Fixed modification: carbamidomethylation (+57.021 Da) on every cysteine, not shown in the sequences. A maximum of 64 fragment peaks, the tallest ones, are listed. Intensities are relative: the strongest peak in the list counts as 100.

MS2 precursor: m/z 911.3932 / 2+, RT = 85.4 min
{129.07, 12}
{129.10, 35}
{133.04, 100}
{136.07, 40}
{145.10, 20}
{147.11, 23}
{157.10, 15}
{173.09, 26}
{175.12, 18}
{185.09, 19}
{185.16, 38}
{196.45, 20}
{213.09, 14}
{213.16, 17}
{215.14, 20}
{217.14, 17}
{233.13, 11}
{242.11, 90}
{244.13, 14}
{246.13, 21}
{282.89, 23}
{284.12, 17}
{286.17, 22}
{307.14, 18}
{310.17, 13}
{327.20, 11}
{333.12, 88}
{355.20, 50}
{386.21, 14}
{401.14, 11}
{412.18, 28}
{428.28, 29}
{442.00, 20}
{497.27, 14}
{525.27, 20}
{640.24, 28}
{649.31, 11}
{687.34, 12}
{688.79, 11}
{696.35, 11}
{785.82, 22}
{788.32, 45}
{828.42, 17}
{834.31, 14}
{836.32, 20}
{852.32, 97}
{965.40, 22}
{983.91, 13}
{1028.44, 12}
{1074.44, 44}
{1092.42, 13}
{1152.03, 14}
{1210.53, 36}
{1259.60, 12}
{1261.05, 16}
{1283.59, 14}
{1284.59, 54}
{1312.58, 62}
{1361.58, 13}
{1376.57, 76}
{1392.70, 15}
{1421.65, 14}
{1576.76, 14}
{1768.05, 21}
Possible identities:
  TACLPDAQLPDGM(ox)ECK (0.99)
Modified residues: oxidation on M13
Formula: C73H120N20O28S3
Calculated monoisotopic mass: 1820.7743 Da
Share of listed intensity explained: 43%
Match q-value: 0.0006
Explained peaks:
y1-H2O 129.10
immonium C(cam) 133.04
a2 145.10
y1 147.11
b2 173.09
int. PDA 284.12
y2 307.14
b3 333.12
int. PDAQ 412.18
int. PDAQL 525.27
y5 640.24
y12^2 688.79
y7-CH4SO 788.32
y7-H2O 834.31
y7 852.32
y8 965.40
y12-CH4SO 1312.58
y12 1376.57

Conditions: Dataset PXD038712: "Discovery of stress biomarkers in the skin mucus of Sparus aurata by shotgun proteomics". Material from Sparus aurata was analysed. Sample details: material: skin mucus; treatment: hypoxia. Digested with trypsin. Instrument used: Q Exactive.